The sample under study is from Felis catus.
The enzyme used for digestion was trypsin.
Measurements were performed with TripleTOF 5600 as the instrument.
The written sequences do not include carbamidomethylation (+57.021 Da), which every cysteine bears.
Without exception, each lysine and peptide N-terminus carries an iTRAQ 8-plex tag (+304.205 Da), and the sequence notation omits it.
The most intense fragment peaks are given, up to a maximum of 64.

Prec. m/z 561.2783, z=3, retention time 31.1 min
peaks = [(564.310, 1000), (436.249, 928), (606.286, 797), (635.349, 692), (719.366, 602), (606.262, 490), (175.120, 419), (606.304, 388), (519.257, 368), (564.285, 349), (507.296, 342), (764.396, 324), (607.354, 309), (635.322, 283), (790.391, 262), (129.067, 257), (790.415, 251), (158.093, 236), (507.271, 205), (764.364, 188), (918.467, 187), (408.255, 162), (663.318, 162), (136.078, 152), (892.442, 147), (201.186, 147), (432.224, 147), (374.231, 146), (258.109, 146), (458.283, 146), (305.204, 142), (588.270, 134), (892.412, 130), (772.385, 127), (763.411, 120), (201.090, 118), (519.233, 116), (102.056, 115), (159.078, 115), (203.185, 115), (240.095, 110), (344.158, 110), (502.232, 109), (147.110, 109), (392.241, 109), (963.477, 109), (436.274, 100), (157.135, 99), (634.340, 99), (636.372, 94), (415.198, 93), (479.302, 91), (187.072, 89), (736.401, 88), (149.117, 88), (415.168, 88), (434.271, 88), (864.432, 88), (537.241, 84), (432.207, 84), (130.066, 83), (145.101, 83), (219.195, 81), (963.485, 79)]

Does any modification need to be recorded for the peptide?
No, none to report.

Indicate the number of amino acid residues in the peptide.
Its length is 14 residues.

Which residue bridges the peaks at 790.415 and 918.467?
Measured gap 128.052 versus residue mass 128.059: a match to glutamine (Q).

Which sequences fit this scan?
MAGAEQALSSAGER
Conf.: secure

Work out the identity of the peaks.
[(102.056, "imm(E)"), (129.067, "internal AG"), (158.093, "y1-NH3"), (159.078, "internal SA"), (175.120, "y1"), (187.072, "internal GE"), (258.109, "internal EQ"), (344.158, "y3-NH3"), (408.255, "a1"), (415.198, "y4-NH3"), (432.224, "y4"), (436.249, "b1"), (479.302, "a2"), (502.232, "y5-NH3"), (507.296, "b2"), (519.257, "y5"), (564.310, "b3"), (588.270, "y6-H2O"), (606.286, "y6"), (607.354, "a4"), (635.349, "b4"), (719.366, "y7"), (736.401, "a5"), (764.396, "b5"), (772.385, "y8-H2O"), (790.415, "y8"), (892.442, "b6"), (918.467, "y9"), (963.485, "b7")]

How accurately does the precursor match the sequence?
Expected m/z 561.2875; deviation -16.5 ppm.